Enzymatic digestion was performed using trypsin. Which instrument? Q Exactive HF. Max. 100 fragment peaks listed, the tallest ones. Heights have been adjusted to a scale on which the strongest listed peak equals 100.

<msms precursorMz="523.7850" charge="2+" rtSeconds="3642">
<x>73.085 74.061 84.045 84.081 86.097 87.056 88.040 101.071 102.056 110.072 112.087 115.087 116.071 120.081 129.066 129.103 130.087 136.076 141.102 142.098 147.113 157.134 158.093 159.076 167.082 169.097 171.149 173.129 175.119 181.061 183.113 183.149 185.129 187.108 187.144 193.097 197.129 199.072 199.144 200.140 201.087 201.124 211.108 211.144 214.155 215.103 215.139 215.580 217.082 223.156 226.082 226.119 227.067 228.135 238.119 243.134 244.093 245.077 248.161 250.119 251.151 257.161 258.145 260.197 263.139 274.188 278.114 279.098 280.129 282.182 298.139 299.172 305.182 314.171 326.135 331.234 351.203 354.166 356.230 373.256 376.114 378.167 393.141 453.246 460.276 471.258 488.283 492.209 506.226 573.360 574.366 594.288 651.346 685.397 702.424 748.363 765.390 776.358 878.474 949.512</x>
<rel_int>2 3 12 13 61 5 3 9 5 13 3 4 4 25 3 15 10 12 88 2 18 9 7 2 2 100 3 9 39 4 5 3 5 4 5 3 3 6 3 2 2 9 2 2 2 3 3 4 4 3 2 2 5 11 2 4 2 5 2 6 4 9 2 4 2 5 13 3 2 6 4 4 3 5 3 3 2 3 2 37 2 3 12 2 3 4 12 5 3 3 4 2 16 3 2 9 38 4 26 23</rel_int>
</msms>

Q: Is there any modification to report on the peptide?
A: The answer is no.

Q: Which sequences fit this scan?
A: PAINYDVVR [99%]

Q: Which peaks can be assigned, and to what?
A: 175.119 -> y1 | 274.188 -> y2 | 373.256 -> y3 | 488.283 -> y4 | 651.346 -> y5 | 765.390 -> y6 | 878.474 -> y7 | 949.512 -> y8 | 169.097 -> b2 | 282.182 -> b3 | 158.093 -> y1-NH3 | 257.161 -> y2-NH3 | 356.230 -> y3-NH3 | 471.258 -> y4-NH3 | 748.363 -> y6-NH3 | 141.102 -> a2 | 157.134 -> internal AI-CO | 171.149 -> internal VV-CO | 185.129 -> internal AI | 187.108 -> internal DV-CO | 199.144 -> internal VV | 200.140 -> internal IN-CO | 215.103 -> internal DV | 228.135 -> internal IN | 250.119 -> internal NY-CO | 278.114 -> internal NY | 279.098 -> internal YD | 299.172 -> internal AIN | 314.171 -> internal DVV | 378.167 -> internal YDV | 393.141 -> internal NYD | 492.209 -> internal NYDV | 506.226 -> internal INYD | 86.097 -> imm. L/I | 87.056 -> imm. N | 88.040 -> imm. D | 112.087 -> imm. R-NH3 | 136.076 -> imm. Y

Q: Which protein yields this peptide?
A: Cysteine--tRNA ligase (cysS, Q932G0), residues 43 to 51.

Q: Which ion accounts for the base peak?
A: Ion: b2. m/z: 169.097. Corresponds to the first 2 residues (PA), charge 1+.

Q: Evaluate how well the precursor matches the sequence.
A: Expected m/z 523.7851; deviation -0.2 ppm.

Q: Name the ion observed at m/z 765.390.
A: Identity of m/z 765.390: y6 - the last 6 residues (NYDVVR), charge 1+.